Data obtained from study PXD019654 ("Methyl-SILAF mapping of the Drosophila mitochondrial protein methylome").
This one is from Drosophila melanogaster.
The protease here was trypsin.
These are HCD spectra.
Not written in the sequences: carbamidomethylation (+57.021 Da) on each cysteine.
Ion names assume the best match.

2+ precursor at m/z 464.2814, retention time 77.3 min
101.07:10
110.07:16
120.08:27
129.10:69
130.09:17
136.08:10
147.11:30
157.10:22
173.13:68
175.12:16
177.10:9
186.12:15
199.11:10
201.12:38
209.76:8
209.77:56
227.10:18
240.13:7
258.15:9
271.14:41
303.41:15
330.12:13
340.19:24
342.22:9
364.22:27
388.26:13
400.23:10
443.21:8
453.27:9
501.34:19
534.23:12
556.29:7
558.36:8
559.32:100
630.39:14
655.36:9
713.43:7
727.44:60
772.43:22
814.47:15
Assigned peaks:
  147.11 y1 +K
  388.26 y3 +LQ
  501.34 y4 +L
  630.39 y5 +E
  727.44 y6 +P
  364.22 y6++
  814.47 y7 +S
  201.12 b2 +IS
  129.10 y1-H2O
  130.09 y1-NH3
  258.15 y2-NH3
  173.13 a2
  340.19 internal PEL
  453.27 internal PELL
  101.07 immonium Q
Proposed peptide: ISPELLQK, almost certain
PTMs: none; Chemical formula: C42H74N10O13; Calculated monoisotopic mass: 926.5437 Da; Intensity explained: 47%; Backbone bonds with an ion: 6 of 7; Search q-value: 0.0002